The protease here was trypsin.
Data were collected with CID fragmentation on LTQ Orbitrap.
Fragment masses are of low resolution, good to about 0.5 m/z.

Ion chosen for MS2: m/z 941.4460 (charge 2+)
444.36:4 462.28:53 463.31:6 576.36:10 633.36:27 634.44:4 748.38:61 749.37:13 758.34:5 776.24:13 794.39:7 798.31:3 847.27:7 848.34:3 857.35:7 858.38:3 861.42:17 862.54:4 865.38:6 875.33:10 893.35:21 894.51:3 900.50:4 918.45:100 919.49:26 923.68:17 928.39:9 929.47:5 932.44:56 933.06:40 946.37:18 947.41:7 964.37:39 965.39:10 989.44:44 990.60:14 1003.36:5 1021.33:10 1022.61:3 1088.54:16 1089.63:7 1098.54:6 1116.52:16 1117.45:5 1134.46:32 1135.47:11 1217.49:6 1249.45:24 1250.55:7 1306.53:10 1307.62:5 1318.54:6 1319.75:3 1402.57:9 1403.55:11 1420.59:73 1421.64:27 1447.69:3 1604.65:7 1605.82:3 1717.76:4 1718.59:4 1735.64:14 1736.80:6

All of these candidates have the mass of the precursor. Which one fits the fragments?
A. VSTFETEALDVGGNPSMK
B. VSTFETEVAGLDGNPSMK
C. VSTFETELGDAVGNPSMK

Answer B: VSTFETEVAGLDGNPSMK.

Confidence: confident, 99%
Peaks accounted for:
462.28 y4
576.36 y5
633.36 y6
748.38 y7
861.42 y8
918.45 y9
989.44 y10
1088.54 y11
1217.49 y12
1318.54 y13
1447.69 y14
794.39 b7
893.35 b8
964.37 b9
1021.33 b10
1134.46 b11
1249.45 b12
1306.53 b13
1420.59 b14
1604.65 b16
1735.64 b17
900.50 y9-H2O
776.24 b7-H2O
875.33 b8-H2O
946.37 b9-H2O
1003.36 b10-H2O
1116.52 b11-H2O
1402.57 b14-H2O
1403.55 b14-NH3
1717.76 b17-H2O
865.38 a8
932.44 prec-H2O++
463.31 y4 iso1
634.44 y6 iso1
749.37 y7 iso1
862.54 y8 iso1
894.51 b8 iso1
919.49 y9 iso1
947.41 b9-H2O iso1
965.39 b9 iso1
990.60 y10 iso1
1089.63 y11 iso1
1117.45 b11-H2O iso1
1135.47 b11 iso1
1250.55 b12 iso1
1307.62 b13 iso1
1421.64 b14 iso1
1605.82 b16 iso1
1736.80 b17 iso1